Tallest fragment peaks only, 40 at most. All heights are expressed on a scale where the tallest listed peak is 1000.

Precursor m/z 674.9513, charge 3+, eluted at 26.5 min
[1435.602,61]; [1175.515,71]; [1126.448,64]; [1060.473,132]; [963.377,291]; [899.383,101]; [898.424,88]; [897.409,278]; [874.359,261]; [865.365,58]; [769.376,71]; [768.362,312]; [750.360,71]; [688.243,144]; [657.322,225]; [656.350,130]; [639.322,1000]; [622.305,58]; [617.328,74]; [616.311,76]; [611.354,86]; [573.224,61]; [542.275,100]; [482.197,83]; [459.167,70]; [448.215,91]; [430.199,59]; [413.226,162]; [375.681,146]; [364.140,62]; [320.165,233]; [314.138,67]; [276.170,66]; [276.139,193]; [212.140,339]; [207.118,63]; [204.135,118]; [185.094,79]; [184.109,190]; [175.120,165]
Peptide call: M[Oxidation]KPSESGDDYEEPEHTR (prob. 0.99)
Modified residues: oxidation on M1
Chemical formula: C82H123N23O35S
Theoretical neutral mass: 2021.8273 Da
Precursor mass error: +2.4 ppm
Intensity explained: 73%
Bonds covered: 10 of 16
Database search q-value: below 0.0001
Precursor neutral mass: 2021.832 Da
Order taken from the database: M1-K2, P3-D8
Interpreted peaks: {"175.120": "y1", "185.094": "internal-PS", "207.118": "y3 2+", "212.140": "b2-CH4SO", "276.139": "b2", "276.170": "y2", "314.138": "internal-PSE", "320.165": "y5 2+", "375.681": "y6-H2O 2+", "413.226": "y3", "482.197": "b9 2+", "542.275": "y4", "622.305": "y5-NH3", "639.322": "y5", "750.360": "y6-H2O", "768.362": "y6", "865.365": "y15-H2O 2+", "874.359": "y15 2+", "897.409": "y7", "899.383": "b9-CH4SO", "963.377": "b9", "1060.473": "y8", "1126.448": "b10", "1175.515": "y9"}

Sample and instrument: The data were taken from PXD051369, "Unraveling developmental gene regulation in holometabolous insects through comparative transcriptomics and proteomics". The sample analysed here came from Bombyx mori. Protein digestion was performed with trypsin. Instrument: Orbitrap Exploris 480, HCD.